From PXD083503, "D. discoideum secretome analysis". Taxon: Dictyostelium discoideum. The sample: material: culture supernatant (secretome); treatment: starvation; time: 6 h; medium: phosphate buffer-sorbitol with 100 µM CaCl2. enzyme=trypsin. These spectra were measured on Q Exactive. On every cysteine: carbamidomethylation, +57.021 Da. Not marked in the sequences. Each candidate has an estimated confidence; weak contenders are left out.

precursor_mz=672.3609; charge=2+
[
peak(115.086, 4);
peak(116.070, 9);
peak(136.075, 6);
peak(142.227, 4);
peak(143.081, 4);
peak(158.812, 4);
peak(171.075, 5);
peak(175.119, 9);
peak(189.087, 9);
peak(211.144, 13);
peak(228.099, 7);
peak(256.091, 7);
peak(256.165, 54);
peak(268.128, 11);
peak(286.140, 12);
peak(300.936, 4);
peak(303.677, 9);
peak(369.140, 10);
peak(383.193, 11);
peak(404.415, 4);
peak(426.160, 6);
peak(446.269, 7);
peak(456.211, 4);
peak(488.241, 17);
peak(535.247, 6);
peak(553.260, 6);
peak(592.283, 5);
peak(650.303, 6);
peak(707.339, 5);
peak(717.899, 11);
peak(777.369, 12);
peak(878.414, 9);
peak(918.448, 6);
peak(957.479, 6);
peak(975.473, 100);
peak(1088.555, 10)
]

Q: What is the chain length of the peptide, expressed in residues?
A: 13 residues in total.

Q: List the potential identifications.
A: AAILPTSEDSLAR [99%]

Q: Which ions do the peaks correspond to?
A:
m/z 115.086: a2
m/z 143.081: b2
m/z 171.075: int. TS-H2O
m/z 175.119: y1
m/z 189.087: int. TS
m/z 211.144: int. LP
m/z 256.165: b3
m/z 268.128: int. PTS-H2O
m/z 286.140: int. PTS
m/z 446.269: y4
m/z 488.241: y9^2
m/z 777.369: y7
m/z 878.414: y8
m/z 975.473: y9
m/z 1088.555: y10

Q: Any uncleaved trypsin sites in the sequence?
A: It has none.

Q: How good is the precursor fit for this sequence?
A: Theory gives m/z 672.3619; the error is then -1.5 ppm.

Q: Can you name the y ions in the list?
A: y1, y4, y7, y8, y9 and y10.